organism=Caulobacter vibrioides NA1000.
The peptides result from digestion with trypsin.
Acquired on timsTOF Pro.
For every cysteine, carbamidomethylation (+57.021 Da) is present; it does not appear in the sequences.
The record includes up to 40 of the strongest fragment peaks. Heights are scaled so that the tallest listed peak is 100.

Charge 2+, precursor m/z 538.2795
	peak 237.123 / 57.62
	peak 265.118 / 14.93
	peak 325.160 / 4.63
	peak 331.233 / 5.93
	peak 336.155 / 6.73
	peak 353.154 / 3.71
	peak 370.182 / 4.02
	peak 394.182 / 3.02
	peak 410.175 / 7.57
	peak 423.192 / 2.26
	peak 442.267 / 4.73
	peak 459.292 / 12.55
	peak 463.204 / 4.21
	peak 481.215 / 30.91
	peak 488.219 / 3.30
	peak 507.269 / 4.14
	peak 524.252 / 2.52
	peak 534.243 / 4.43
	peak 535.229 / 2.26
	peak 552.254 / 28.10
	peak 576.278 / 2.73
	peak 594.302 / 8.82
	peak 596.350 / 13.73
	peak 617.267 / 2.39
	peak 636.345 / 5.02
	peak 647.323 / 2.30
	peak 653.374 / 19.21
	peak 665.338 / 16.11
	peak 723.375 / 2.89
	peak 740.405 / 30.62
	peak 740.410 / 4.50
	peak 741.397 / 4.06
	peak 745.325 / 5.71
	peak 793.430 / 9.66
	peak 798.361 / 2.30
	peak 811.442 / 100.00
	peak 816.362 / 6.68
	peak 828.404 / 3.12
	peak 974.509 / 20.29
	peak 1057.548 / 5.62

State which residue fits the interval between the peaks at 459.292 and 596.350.
Subtraction gives 137.058, which matches the residue mass of histidine (H) (137.059).

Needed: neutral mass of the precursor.
Mass (neutral) 1074.544 Da, computed as (m/z − 1.00728) × 2.

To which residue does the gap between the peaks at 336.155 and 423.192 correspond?
Difference 87.037, in line with serine (S) (residue mass 87.032).

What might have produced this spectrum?
TYASGHQALK
ID confidence: 99%

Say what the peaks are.
m/z 237.123: a2
m/z 265.118: b2
m/z 331.233: y3
m/z 336.155: b3
m/z 353.154: internal ASGH
m/z 394.182: internal GHQA
m/z 410.175: internal SGHQ
m/z 423.192: b4
m/z 442.267: y4-NH3
m/z 459.292: y4
m/z 596.350: y5
m/z 617.267: b6
m/z 636.345: y6-NH3
m/z 653.374: y6
m/z 723.375: y7-NH3
m/z 740.405: y7
m/z 745.325: b7
m/z 793.430: y8-H2O
m/z 811.442: y8
m/z 816.362: b8
m/z 974.509: y9